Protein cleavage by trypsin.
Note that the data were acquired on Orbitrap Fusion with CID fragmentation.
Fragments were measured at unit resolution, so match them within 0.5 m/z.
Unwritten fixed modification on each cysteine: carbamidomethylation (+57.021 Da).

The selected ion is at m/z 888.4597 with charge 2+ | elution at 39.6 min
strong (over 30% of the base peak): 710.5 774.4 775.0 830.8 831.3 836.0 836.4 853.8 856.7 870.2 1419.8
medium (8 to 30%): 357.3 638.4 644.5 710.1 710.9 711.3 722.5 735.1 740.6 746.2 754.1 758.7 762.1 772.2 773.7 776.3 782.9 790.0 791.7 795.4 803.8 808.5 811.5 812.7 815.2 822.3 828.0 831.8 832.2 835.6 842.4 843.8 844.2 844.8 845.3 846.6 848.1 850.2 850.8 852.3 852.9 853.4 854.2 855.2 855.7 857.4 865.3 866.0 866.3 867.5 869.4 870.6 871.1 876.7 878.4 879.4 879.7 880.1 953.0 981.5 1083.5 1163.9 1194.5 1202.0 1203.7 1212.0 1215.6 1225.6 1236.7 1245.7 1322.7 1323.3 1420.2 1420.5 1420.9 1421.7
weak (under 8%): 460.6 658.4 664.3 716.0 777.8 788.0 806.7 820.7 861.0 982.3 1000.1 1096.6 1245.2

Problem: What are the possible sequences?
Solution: MPKPPEDSHLEQIVR (confidence 0.98)

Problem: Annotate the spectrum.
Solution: 774.4 y13++ | 710.5 y12++ | 1419.8 y12 | 879.7 precursor-H2O++ | 1322.7 y11 | 357.3 b3 | 795.4 b7 | 644.5 y5 | 981.5 y8 | 1225.6 y10 | 865.3 b8-NH3 | 982.3 y8 13C | 1096.6 y9

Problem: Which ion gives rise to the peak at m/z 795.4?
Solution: m/z 795.4 is b7: the first 7 residues (MPKPPED), charge 1+.